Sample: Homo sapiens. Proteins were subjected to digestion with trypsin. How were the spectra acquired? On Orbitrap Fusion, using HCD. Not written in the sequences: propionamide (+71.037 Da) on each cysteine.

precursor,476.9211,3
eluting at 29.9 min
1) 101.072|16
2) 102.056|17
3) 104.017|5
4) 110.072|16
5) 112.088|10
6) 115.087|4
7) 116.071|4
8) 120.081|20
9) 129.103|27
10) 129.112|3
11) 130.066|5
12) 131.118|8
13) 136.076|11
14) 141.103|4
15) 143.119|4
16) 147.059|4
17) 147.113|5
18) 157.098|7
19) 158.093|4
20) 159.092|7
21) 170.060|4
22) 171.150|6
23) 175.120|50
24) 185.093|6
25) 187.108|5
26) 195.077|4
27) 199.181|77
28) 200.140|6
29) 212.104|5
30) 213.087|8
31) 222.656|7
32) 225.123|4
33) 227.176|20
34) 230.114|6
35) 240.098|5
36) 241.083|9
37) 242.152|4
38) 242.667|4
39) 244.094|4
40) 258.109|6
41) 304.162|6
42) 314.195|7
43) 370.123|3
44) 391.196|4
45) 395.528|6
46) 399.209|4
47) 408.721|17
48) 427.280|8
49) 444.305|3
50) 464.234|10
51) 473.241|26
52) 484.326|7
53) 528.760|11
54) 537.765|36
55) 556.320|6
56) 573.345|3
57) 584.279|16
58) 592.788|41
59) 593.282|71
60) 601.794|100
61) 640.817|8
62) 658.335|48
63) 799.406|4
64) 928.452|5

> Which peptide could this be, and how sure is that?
{"LLQEENEELRR": "99%"}

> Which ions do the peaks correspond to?
101.072 (imm(Q)) | 102.056 (imm(E)) | 112.088 (imm(R-NH3)) | 158.093 (y1-NH3) | 175.120 (y1) | 199.181 (a2) | 222.656 (y3²⁺) | 227.176 (b2) | 230.114 (int(QE-CO)) | 240.098 (int(QE-H2O)) | 242.152 (int(LQ)) | 244.094 (int(EN)) | 258.109 (int(QE)) | 314.195 (y2-NH3) | 408.721 (y6²⁺) | 427.280 (y3-NH3) | 444.305 (y3) | 464.234 (y7-H2O²⁺) | 473.241 (y7²⁺) | 528.760 (y8-H2O²⁺) | 537.765 (y8²⁺) | 556.320 (y4-NH3) | 573.345 (y4) | 592.788 (y9-H2O²⁺) | 593.282 (y9-NH3²⁺) | 601.794 (y9²⁺) | 658.335 (y10²⁺) | 799.406 (y6-NH3) | 928.452 (y7-NH3)

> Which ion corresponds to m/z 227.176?
The peak at m/z 227.176 is assigned to b2, which represents the first 2 residues (LL), charge 1+.

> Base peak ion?
The ion at m/z 601.794 is y9²⁺, corresponding to the last 9 residues (QEENEELRR), charge 2+.

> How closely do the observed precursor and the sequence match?
Theoretical m/z 476.9196; mass error +3.2 ppm.

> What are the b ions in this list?
b2.